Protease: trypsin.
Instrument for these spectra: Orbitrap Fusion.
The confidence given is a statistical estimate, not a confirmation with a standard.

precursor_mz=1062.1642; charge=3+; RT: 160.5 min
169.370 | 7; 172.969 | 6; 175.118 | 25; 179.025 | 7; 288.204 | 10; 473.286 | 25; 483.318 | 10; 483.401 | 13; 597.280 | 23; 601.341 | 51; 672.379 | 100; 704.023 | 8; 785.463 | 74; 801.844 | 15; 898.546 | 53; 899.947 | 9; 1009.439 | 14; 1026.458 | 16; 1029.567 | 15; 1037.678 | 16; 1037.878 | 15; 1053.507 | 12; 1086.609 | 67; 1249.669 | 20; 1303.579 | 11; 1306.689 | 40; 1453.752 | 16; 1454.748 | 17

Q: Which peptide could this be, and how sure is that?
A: GQGPAWDNSLFEDNAEFGYGMLLAQNAIR, 0.99

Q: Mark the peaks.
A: y1 175.118, y2 288.204, y4 473.286, b6 597.280, y5 601.341, y6 672.379, y7 785.463, y8 898.546, b10-17 1009.439, b10 1026.458, y10 1086.609, y11 1249.669, y12 1306.689, y13 1453.752, y13 M+1 1454.748

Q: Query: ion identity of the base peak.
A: At m/z 672.379: y6, corresponding to the last 6 residues (AQNAIR), charge 1+.

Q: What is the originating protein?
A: Pyruvate:ferredoxin oxidoreductase (nifJ, A0A3E2VL12, Enterocloster citroniae), residues 866 to 894; number of other genes with the same peptide: 2.